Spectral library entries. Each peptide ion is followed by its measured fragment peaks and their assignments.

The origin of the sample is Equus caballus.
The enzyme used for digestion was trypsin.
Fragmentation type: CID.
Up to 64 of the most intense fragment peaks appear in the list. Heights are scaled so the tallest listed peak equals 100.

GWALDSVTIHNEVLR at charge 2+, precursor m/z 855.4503
x 175.1207 | abundance 100 | label y1
x 829.1935 | abundance 88
x 270.1224 | abundance 84
x 981.5496 | abundance 84 | label y8
x 889.0512 | abundance 81
x 767.4135 | abundance 80 | label y6
x 982.5375 | abundance 77
x 342.1812 | abundance 75
x 1080.5419 | abundance 75 | label b10
x 847.4664 | abundance 63
x 846.4360 | abundance 63 | label precursor-H2O^2
x 734.4254 | abundance 62
x 850.0934 | abundance 61
x 161.5293 | abundance 56
x 522.2057 | abundance 55
x 288.2061 | abundance 54 | label y2
x 679.8022 | abundance 51
x 584.3286 | abundance 51 | label y10^2
x 428.2303 | abundance 48 | label b4
x 315.1479 | abundance 48 | label b3
x 613.3332 | abundance 47 | label y5-NH3
x 964.5280 | abundance 44 | label y8-NH3
x 857.0897 | abundance 44
x 1132.4805 | abundance 43
x 933.4599 | abundance 43
x 244.1051 | abundance 42 | label b2
x 698.3677 | abundance 40
x 385.1716 | abundance 40
x 1088.6786 | abundance 37
x 1274.6038 | abundance 36
x 1170.6562 | abundance 36
x 1282.6931 | abundance 34 | label y11
x 923.7283 | abundance 33
x 1168.0679 | abundance 33
x 1335.6445 | abundance 32
x 638.3955 | abundance 32
x 684.3273 | abundance 31
x 1588.6930 | abundance 30
x 850.0460 | abundance 30
x 216.2016 | abundance 29
x 575.7427 | abundance 29
x 702.3665 | abundance 29
x 301.1582 | abundance 28
x 711.3519 | abundance 28 | label b7-H2O
x 617.3690 | abundance 28
x 846.8948 | abundance 28
x 1169.5586 | abundance 28
x 536.3082 | abundance 28
x 213.0874 | abundance 26
x 698.8062 | abundance 26
x 430.1697 | abundance 26
x 833.4427 | abundance 25
x 531.2401 | abundance 24
x 313.1331 | abundance 24
x 1167.6309 | abundance 24 | label y10
x 411.1687 | abundance 23
x 1058.5269 | abundance 23
x 1080.5972 | abundance 23 | label y9
x 507.0034 | abundance 23
x 546.2338 | abundance 22
x 847.4230 | abundance 21
x 1148.5061 | abundance 20
x 150.0665 | abundance 20
x 1283.6758 | abundance 20
Confidence: 99%